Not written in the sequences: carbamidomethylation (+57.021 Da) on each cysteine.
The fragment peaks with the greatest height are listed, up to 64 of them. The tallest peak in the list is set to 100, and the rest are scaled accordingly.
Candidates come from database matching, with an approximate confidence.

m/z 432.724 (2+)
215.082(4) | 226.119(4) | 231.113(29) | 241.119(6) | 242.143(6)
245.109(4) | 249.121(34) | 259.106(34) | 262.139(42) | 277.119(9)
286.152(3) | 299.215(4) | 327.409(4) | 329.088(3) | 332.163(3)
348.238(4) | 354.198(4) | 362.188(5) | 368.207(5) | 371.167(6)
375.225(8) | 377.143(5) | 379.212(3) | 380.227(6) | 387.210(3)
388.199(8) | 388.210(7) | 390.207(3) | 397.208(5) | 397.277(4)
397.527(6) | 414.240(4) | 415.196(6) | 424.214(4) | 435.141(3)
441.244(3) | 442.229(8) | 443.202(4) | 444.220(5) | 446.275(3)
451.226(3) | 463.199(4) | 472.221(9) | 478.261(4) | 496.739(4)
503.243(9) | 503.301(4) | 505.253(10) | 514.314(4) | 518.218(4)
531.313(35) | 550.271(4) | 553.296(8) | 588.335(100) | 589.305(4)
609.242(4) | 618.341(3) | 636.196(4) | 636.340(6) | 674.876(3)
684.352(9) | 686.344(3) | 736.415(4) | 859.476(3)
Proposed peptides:
1. EFGVGIDK - 0.90
Elemental formula: C39H61N9O13; Calculated monoisotopic mass: 863.4389 Da; Share of listed intensity explained: 53%; Bonds covered: 5 of 7; Protein match: Malonyl CoA-acyl carrier protein transacylase (CCNA_01746, A0A0H3C853); Residues: 79-86; Protein's organism: Caulobacter vibrioides; Neutral mass: 863.433 Da
Fragment assignments:
ion	m/z
y2-NH3	245.109
a2	249.121
b2-H2O	259.106
y2	262.139
b2	277.119
y7^2	368.207
y3	375.225
y4-H2O	414.240
b4-H2O	415.196
p-NH3^2	424.214
b5-H2O	472.221
y5	531.313
y6	588.335

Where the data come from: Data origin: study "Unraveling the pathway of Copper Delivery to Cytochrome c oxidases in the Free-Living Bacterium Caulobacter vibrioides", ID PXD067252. This one is from Caulobacter vibrioides NA1000. Experimental condition: strain: NA1000; material: whole cells. For digestion, trypsin was used. The peptides were measured on timsTOF Pro.